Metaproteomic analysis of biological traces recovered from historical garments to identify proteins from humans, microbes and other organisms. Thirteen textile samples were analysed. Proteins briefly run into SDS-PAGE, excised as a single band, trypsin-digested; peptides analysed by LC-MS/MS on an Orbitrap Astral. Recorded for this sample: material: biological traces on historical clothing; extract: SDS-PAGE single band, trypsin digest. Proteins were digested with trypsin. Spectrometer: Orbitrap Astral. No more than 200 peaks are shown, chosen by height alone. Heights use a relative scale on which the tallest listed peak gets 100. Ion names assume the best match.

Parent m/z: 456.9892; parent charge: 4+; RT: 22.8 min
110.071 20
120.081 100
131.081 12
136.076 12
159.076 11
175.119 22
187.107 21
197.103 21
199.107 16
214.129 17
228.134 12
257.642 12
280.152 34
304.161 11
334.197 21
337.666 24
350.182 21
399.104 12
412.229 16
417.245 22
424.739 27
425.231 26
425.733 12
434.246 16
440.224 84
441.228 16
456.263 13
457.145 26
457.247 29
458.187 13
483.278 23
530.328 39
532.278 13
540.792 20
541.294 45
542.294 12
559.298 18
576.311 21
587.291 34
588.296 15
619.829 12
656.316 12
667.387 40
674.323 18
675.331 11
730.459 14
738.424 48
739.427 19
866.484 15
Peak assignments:
y1	175.119
y2	304.161
y3	417.245
y4	530.328
y5	667.387
y5++	334.197
y6	738.424
y7	866.484
y8++	483.278
y9++	540.792
y10++	576.311
y11++	619.829
b2	214.129
b4	440.224
b5	587.291
b6	674.323
b6++	337.666
y7-H2O++	424.739
y7-NH3++	425.231
y9-NH3++	532.278
b2-NH3	197.103
b6-H2O	656.316
a4	412.229
a5	559.298
internal-SA-CO	131.081
internal-SA	159.076
internal-VQ	228.134
Imm-H	110.071
Imm-F	120.081
y7-NH3++ 13C	425.733
b4 13C	441.228
b5 13C	588.296
b6 13C	675.331
y6 13C	739.427
Top candidate: GRPEFSADVQAHLLER
Probability correct: 0.99
Calculated mass: 1823.9278 Da; Mass error: -0.1 ppm; Cleavages seen: 13 of 15; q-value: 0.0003; Measured neutral mass: 1823.928 Da